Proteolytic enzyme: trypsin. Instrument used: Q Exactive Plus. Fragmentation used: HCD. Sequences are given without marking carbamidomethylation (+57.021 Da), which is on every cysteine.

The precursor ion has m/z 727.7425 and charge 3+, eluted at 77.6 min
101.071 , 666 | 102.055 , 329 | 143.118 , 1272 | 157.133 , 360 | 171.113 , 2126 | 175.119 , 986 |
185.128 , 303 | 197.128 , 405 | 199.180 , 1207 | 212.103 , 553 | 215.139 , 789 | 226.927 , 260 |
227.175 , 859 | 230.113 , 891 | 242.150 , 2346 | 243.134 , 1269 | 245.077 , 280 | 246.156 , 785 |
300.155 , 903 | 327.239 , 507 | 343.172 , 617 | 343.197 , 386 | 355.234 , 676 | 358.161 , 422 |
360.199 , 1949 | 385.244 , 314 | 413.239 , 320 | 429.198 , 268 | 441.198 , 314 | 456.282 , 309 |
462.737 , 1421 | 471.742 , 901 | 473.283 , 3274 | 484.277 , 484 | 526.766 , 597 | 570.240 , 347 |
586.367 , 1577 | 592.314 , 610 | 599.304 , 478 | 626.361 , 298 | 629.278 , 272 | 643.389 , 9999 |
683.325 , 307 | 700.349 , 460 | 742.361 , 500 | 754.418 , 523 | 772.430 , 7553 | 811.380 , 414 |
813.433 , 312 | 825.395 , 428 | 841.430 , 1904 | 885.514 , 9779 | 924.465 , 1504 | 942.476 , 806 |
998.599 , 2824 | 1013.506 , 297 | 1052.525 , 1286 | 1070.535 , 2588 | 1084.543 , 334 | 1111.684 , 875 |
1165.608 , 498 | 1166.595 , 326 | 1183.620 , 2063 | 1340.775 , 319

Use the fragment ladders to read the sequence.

The uncharged mass of the precursor at m/z 727.7425 (3+) is 2180.206 Da.

y ions read from the C-terminal end; the starting point is water plus a proton (19.018):
y1 175.119: +156.101 = R
y2 246.156: +71.037 = A
y3 360.199: +114.043 = N
y4 473.283: +113.084 = L/I
y5 586.367: +113.084 = L/I
y6 643.389: +57.022 = G
y7 772.430: +129.041 = E
y8 885.514: +113.084 = L/I
y9 998.599: +113.085 = L/I
y10 1111.684: +113.085 = L/I
From the last y ion to the whole peptide (MH+): 1069.53 = a gap, not read here

Stepping through the b ions from the N-terminus, beginning from a proton (1.007):
b2 171.113: +170.106 = a gap that could be A + V, or G + L/I
b3 242.150: +71.037 = A
b4 355.234: +113.084 = L/I
b5 484.277: +129.043 = E
b6 599.304: +115.027 = D
b8 841.430: +242.126 = a gap that could be E + L/I, or K + N
b9 942.476: +101.046 = T
b10 1070.535: +128.059 = Q
b11 1183.620: +113.085 = L/I

Together the steps give [gap 170.106]ALED[gap 242.126]TQLLLEGLLNAR, with each open stretch written as its mass. I and L are not distinguished.

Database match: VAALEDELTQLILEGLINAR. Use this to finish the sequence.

Gap 170.106 -> VA (170.106)
Gap 242.126 -> EL (242.127)
The peptide's calculated mass is 2180.205 Da.

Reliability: 0.99
Ions assigned: y(1) 175.119 | y(2) 246.156 | y(3) 360.199 | y(4) 473.283 | y(5) 586.367 | y(6) 643.389 | y(7) 772.430 | y(8) 885.514 | y(9) 998.599 | y(10) 1111.684 | b(2) 171.113 | b(3) 242.150 | b(4) 355.234 | b(5) 484.277 | b(6) 599.304 | b(8) 841.430 | b(9) 942.476 | b(10) 1070.535 | b(11) 1183.620 | y(3)-NH3 343.172 | y(6)-NH3 626.361 | y(7)-H2O 754.418 | b(9)-H2O 924.465 | b(10)-H2O 1052.525 | b(11)-H2O 1165.608 | b(11)-NH3 1166.595 | a(2) 143.118 | a(4) 327.239 | a(5) 456.282 | a(8) 813.433 | internal-AL-CO 157.133 | internal-AL 185.128 | internal-LT-H2O 197.128 | internal-LI-CO 199.180 | internal-TQ-H2O 212.103 | internal-LT 215.139 | internal-LI 227.175 | internal-TQ 230.113 | internal-LE 243.134 | internal-ED 245.077 | internal-LEG 300.155 | internal-LTQ 343.197 | internal-LED 358.161 | internal-ILEG 413.239 | internal-ALED 429.198 | Q immonium 101.071 | E immonium 102.055